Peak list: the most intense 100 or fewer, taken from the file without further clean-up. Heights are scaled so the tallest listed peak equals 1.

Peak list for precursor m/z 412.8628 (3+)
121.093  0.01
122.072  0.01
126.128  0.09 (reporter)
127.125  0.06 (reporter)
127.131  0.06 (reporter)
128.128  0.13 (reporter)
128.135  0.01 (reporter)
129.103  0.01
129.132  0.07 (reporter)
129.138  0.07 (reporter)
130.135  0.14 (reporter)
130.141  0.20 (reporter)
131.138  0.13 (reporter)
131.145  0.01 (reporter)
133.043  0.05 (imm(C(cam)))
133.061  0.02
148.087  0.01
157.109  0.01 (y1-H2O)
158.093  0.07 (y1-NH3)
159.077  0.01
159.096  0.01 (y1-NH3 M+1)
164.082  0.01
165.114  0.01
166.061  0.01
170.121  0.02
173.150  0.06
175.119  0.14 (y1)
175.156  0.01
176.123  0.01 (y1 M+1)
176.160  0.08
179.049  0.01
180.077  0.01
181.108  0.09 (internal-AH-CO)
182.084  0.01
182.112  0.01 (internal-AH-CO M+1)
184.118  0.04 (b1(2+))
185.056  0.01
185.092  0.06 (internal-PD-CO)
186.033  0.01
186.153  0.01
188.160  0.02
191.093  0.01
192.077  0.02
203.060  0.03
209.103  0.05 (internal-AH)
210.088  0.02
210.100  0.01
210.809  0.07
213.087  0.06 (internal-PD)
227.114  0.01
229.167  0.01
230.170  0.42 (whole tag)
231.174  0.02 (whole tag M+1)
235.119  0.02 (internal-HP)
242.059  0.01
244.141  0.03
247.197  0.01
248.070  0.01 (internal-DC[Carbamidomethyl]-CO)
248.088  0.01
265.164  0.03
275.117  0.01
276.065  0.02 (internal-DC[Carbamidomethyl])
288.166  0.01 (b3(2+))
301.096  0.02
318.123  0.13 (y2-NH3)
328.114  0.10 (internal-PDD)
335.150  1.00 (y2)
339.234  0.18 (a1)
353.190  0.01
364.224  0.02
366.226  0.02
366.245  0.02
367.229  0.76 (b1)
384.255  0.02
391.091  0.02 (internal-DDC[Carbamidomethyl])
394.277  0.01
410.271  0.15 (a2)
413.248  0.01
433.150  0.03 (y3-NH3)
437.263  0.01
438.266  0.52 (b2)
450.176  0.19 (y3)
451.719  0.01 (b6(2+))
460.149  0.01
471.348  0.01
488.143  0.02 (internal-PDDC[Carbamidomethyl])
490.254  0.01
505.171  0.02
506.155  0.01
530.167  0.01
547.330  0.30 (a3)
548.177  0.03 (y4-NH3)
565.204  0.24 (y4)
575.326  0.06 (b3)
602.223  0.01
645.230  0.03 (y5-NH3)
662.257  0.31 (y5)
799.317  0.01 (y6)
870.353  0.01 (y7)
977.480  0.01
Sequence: [TMT6plex]-HAHPDDC[Carbamidomethyl]R [0.99]
Modified residues: a TMT 6/10/11-plex tag on the N-terminus and carbamidomethylation on C7; Molecular formula: C47[13C]4H78N17[15N]O16S; Calculated monoisotopic mass: 1235.5668 Da; Precursor mass error: -0.2 ppm; Cleavages seen: 7 of 7; Observed mass: 1235.567 Da; Residues whose order the peaks leave open: none

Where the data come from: The sample: organism: Eulimnogammarus cyaneus; material: whole body; mixed conditions: heat shock (24.6 °C, 24 h), control 6 °C before and after exposition, pooled reference. The proteins were cleaved with trypsin. Acquisition instrument: Q Exactive. Fragment m/z values are singly charged equivalents where a charge could be assigned, and as recorded otherwise.